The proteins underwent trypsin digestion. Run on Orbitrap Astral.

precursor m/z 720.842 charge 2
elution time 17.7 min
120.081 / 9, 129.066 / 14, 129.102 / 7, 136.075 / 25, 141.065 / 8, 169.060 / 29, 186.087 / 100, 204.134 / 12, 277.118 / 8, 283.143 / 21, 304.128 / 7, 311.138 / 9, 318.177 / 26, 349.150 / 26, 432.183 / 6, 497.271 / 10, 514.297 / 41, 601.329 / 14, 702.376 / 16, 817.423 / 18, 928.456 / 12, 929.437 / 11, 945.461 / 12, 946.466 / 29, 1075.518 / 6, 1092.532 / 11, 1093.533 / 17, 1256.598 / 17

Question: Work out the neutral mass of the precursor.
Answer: 1439.669 Da, where the mass equals 2 times (m/z − 1.00728).

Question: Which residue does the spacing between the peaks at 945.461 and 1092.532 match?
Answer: A residue mass of 147.068, that of phenylalanine (F), matches the observed gap of 147.071.

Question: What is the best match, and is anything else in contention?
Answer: GQYFENTSPVNGK
Probability: 0.99
Competing matches: none

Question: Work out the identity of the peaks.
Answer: 120.081 (imm(F)); 129.102 (y1-H2O); 136.075 (imm(Y)); 169.060 (b2-NH3); 186.087 (b2); 204.134 (y2); 277.118 (internal FE); 283.143 (internal YF-CO); 311.138 (internal YF); 318.177 (y3); 349.150 (b3); 497.271 (y5-NH3); 514.297 (y5); 601.329 (y6); 702.376 (y7); 945.461 (y9); 1092.532 (y10)

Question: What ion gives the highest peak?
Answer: mz=186.087; ion=b2; description=the first 2 residues (GQ), charge 1+